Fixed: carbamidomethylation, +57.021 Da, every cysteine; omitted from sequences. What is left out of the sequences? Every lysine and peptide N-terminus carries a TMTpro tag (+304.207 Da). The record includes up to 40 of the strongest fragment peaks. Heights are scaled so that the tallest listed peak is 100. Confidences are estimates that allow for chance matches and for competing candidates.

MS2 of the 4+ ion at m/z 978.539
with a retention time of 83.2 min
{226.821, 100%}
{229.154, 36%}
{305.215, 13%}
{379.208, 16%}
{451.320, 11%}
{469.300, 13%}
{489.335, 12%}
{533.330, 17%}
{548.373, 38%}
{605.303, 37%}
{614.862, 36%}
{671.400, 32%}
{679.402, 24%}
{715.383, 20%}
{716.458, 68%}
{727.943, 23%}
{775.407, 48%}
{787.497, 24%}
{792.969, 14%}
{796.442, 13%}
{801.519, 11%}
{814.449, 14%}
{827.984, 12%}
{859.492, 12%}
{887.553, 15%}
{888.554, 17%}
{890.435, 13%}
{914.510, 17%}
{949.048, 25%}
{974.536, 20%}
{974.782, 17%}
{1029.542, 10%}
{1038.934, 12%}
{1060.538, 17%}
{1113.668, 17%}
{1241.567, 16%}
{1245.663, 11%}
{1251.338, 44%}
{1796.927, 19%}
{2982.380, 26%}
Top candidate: KAEQYLLENETTKNYLGIDGIPEFGR
Confidence: fairly high, 90%
Could also be: nothing close
Explained intensity: 28%
Bond coverage: 10 of 25
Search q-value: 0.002
Order not fixed by the main ion series: K1-E3, E8-L16, G17-I18, G20-I21, P22-E23, F24-R26
Explained peaks:
{226.821, 100%} (?)
{229.154, 36%} (?)
{305.215, 13%} (intact tag)
{379.208, 16%} (y3)
{451.320, 11%} (?)
{469.300, 13%} (b3²⁺)
{489.335, 12%} (?)
{533.330, 17%} (b4²⁺)
{548.373, 38%} (?)
{605.303, 37%} (y5)
{614.862, 36%} (b5²⁺)
{671.400, 32%} (b6²⁺)
{679.402, 24%} (?)
{715.383, 20%} (?)
{716.458, 68%} (?)
{727.943, 23%} (b7²⁺)
{775.407, 48%} (y7)
{787.497, 24%} (?)
{792.969, 14%} (?)
{796.442, 13%} (?)
{801.519, 11%} (?)
{814.449, 14%} (?)
{827.984, 12%} (?)
{859.492, 12%} (?)
{887.553, 15%} (?)
{888.554, 17%} (?)
{890.435, 13%} (y8)
{914.510, 17%} (?)
{949.048, 25%} (?)
{974.536, 20%} (?)
{974.782, 17%} (?)
{1029.542, 10%} (?)
{1038.934, 12%} (?)
{1060.538, 17%} (y10)
{1113.668, 17%} (?)
{1241.567, 16%} (?)
{1245.663, 11%} (?)
{1251.338, 44%} (?)
{1796.927, 19%} (?)
{2982.380, 26%} (?)

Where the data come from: Peptides were produced with trypsin as the protease. Analysis was carried out on Orbitrap Fusion Lumos.